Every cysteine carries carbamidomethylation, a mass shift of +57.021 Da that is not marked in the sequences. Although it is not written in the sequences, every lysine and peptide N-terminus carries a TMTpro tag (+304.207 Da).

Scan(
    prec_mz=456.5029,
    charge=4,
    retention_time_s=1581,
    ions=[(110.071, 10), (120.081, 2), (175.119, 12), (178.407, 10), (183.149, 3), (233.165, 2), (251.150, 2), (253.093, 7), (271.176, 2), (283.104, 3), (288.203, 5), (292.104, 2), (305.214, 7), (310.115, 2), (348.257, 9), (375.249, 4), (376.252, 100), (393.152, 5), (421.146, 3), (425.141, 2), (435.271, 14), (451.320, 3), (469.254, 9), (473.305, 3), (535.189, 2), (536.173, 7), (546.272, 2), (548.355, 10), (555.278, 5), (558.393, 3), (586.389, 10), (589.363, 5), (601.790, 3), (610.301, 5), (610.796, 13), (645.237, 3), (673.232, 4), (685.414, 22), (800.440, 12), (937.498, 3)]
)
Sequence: APLQGDHN[Deamidated]HLFIR, secure
PTMs: deamidation on N8
Formula: C76[13C]7H128N22[15N]2O22
Share of listed intensity explained: 82%
Cleavages seen: 11 of 12
Source protein: RNA polymerase-associated protein LEO1 (LEO1, Q8WVC0)
Residues: 462-474
Neutral mass: 1821.982 Da
Identified fragments: 175.119 = y1+; 288.203 = y2+; 435.271 = y3+; 548.355 = y4+; 685.414 = y5+; 800.440 = y6+; 937.498 = y7+; 469.254 = y7++; 555.278 = y9++; 376.252 = b1+; 473.305 = b2+; 586.389 = b3+; 271.176 = y2-NH3+; 546.272 = y9-H2O++; 610.301 = y10-H2O++; 610.796 = y10-NH3++; 348.257 = a1+; 558.393 = a3+; 251.150 = int HL; 253.093 = int DH; 310.115 = int GDH; 425.141 = int GDHN[Deamidated]; 110.071 = imm. H; 120.081 = imm. F; 305.214 = intact tag

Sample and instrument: This one is from Homo sapiens. The sample: strain: HCT116; material: cell lysate; extract: soluble fraction after 48-58 °C heat gradient; multiplexed treatments: water control, O-acetyl-ADP-ribose, ADP-ribose, nicotinamide, NAD, AMP (1 mM each). Protein digestion was performed with trypsin. Instrument: Orbitrap Fusion Lumos, HCD.